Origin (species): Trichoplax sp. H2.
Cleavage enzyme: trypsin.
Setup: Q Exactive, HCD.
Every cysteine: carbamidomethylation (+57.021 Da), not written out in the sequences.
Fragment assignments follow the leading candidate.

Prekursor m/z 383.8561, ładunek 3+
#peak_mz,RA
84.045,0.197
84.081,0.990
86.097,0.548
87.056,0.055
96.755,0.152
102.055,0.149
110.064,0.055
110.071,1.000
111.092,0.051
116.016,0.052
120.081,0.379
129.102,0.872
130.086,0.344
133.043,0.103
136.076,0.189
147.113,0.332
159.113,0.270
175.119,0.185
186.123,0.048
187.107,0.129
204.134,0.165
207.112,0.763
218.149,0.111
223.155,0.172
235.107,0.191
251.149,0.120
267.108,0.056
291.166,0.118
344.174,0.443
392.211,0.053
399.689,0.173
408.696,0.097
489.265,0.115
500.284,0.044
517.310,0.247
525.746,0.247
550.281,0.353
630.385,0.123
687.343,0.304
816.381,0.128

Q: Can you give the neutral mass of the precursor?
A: From (m/z − 1.00728) × 3 we get 1148.546 Da.

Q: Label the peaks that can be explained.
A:
147.113 → y1 +K
204.134 → y2 +G
291.166 → y3 +S
392.211 → y4 +T
550.281 → y6 +GT
687.343 → y7 +H
344.174 → y7²⁺
816.381 → y8 +E
408.696 → y8²⁺
525.746 → y10²⁺ +SF
187.107 → b2 +VS
129.102 → y1-H2O
130.086 → y1-NH3
186.123 → y2-H2O
399.689 → y8-H2O²⁺
159.113 → a2
207.112 → internal SF-CO
235.107 → internal SF
267.108 → internal EH
84.045 → imm. E-H2O
84.081 → imm. K-NH3
102.055 → imm. E
110.071 → imm. H
120.081 → imm. F

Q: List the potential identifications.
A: VSFEHGTTSGK (0.99)

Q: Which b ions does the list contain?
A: b2.

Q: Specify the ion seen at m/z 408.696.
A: You are looking at y8²⁺ at m/z 408.696, which corresponds to the last 8 residues (EHGTTSGK), charge 2+.

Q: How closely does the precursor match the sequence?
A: The calculated value is m/z 383.8560, and the resulting error is +0.2 ppm.

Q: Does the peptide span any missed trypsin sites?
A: There are none.